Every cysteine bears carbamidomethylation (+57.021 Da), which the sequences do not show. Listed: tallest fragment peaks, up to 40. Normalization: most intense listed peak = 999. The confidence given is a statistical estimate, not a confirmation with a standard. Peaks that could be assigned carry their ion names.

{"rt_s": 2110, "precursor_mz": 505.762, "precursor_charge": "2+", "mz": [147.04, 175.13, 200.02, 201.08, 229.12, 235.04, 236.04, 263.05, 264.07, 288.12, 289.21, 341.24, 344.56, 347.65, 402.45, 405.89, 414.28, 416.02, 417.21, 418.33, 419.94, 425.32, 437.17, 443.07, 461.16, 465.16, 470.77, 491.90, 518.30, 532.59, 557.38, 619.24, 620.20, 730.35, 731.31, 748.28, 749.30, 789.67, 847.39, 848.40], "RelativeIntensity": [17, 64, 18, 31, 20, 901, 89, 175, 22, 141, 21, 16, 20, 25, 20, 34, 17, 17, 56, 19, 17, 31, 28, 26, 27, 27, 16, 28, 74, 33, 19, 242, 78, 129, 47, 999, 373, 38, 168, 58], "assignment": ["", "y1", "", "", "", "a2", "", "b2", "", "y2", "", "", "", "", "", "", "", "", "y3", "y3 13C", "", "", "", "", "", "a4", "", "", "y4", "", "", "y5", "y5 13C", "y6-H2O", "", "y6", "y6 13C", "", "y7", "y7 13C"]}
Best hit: YVETTEIR
Probability: 0.99
Elemental formula: C44H71N11O16
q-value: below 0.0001
Order not fixed by the main ion series: none

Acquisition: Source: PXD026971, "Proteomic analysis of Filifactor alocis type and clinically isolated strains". Species sampled: Filifactor alocis. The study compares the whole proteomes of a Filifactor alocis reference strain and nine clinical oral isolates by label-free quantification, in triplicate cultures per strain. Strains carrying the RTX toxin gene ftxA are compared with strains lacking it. Sample details: material: cells; medium: fastidious anaerobe agar; time: 3 days; extract: tryptic digest (PreOmics iST). Digested with trypsin. Fragmentation was carried out by HCD, with Orbitrap Fusion as the instrument. Expect fragment mass errors of up to 0.5 m/z.